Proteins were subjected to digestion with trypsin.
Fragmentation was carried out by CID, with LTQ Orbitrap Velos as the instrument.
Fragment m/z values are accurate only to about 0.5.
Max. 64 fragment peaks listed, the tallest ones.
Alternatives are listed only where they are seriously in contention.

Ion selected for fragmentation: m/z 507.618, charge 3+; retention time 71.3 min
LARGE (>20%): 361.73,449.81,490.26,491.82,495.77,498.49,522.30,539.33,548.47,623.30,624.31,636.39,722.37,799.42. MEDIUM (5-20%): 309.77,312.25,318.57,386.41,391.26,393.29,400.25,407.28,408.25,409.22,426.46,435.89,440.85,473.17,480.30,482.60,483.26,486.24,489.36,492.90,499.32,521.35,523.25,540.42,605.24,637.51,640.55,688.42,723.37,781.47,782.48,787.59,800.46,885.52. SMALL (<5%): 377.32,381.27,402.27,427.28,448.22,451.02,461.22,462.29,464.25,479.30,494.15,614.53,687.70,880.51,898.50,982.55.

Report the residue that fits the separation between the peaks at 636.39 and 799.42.
Observed difference: 163.03. Matching residue: tyrosine (Y). Residue mass: 163.06.

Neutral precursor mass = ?
1519.832 Da, from (m/z − 1.00728) × 3.

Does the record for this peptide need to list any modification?
Yes, as follows: oxidation on M12.

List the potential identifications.
QIALLPYVTDLM(ox)K
Confidence: 0.99
Runners-up: none

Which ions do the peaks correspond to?
312.25: y5(2+)
361.73: y6(2+)
391.26: b7-H2O(2+)
400.25: b7(2+)
407.28: y3
409.22: b4-NH3
440.85: b8-H2O(2+)
449.81: b8(2+)
491.82: y8(2+)
521.35: b5-H2O
522.30: y4
523.25: y4 13C
539.33: b5
540.42: b5 13C
548.47: y9(2+)
623.30: y5
624.31: y5 13C
636.39: b6
637.51: b6 13C
640.55: y11(2+)
722.37: y6
723.37: y6 13C
781.47: b7-H2O
799.42: b7
800.46: b7 13C
880.51: b8-H2O
885.52: y7
898.50: b8

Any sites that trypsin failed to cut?
No missed cleavages.

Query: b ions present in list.
b5, b6, b7 and b8.